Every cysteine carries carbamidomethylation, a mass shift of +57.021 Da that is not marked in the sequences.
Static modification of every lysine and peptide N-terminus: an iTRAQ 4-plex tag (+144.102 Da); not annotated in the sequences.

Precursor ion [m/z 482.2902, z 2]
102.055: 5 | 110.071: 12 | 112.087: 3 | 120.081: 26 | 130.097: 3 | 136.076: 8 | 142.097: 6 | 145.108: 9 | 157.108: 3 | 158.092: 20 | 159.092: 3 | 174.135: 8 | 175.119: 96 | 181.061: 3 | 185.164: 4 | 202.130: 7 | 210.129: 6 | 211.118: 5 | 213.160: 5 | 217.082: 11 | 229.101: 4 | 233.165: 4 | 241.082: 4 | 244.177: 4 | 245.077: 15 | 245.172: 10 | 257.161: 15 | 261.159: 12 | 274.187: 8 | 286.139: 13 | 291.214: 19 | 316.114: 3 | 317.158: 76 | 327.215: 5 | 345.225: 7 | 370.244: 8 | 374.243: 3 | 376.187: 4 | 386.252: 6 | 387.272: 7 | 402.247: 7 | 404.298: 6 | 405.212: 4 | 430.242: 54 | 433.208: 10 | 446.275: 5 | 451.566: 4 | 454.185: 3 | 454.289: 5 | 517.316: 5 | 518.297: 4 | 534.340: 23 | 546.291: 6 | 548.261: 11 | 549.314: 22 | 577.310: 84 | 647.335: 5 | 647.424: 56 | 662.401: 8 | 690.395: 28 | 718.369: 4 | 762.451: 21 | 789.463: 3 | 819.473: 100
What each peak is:
imm R-NH3	112.087
imm F	120.081
tag ion	145.108
y1-H2O	157.108
y1-NH3	158.092
a1	174.135
y1	175.119
internal LV-CO	185.164
b1	202.130
internal LV	213.160
internal IF-CO	233.165
y2-NH3	257.161
internal IF	261.159
y2	274.187
b2	317.158
y3-NH3	370.244
internal IFL	374.243
internal DIF	376.187
y3	387.272
a3	402.247
b3	430.242
y4-NH3	517.316
y4	534.340
a4	549.314
b4	577.310
y5	647.424
a5	662.401
b5	690.395
y6	762.451
b6	789.463
Top candidate: GDIFLVR (99%)
PTMs: only the fixed ones; Molecular formula: C42[13C]3H74N11[15N]O11; Calculated monoisotopic mass: 962.5671 Da; Share of listed intensity explained: 66%; Bonds covered: 6 of 6; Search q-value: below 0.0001; Taxon: Mus musculus; Precursor neutral mass: 962.566 Da; Order not fixed by the main ion series: none

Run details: Sample from Mus musculus. The sample: material: sperm; itraq mix: Cmtm4 knockout and wild type. Protease for the digest: trypsin. Spectra from Q Exactive.